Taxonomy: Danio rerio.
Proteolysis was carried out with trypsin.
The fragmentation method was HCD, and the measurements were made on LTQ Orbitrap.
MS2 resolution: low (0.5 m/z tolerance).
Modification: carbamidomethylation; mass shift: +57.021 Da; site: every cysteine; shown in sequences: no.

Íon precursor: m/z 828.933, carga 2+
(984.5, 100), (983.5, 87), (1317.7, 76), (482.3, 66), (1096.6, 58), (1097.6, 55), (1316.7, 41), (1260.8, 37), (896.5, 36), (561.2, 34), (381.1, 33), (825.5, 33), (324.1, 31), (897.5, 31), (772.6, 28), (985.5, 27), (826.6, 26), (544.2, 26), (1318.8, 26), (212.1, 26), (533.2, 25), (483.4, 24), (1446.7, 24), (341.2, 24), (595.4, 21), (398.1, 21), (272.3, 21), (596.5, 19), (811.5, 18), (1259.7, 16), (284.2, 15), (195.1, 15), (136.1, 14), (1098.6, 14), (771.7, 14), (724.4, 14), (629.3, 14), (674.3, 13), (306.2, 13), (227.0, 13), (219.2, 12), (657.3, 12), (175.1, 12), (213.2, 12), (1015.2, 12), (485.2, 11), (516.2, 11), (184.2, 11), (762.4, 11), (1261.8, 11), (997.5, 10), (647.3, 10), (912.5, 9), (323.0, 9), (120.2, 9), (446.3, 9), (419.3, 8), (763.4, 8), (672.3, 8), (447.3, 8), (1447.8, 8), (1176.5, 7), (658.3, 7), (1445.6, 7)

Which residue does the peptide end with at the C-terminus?
Arginine (R)

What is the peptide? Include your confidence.
NPEGYLSATEIPLPR
Confidence: 0.99

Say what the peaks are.
mz,ion
175.1,y1
272.3,y2
482.3,y4
595.4,y5
724.4,y6
825.5,y7
896.5,y8
983.5,y9
1096.6,y10
1259.7,y11
1316.7,y12
1445.6,y13
212.1,b2
341.2,b3
398.1,b4
561.2,b5
674.3,b6
195.1,b2-NH3
324.1,b3-NH3
381.1,b4-NH3
544.2,b5-NH3
657.3,b6-NH3
184.2,a2
533.2,a5
136.1,immonium Y
483.4,y4 isotope
658.3,b6-NH3 isotope

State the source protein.
Protein GPR108 (gpr108, A0AC58G554), residues 244 to 258.

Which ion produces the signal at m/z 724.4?
m/z: 724.4 | Ion: y6 | Description: the last 6 residues (EIPLPR), charge 1+

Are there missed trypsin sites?
Missed cleavages: none.

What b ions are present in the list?
b2, b3, b4, b5 and b6.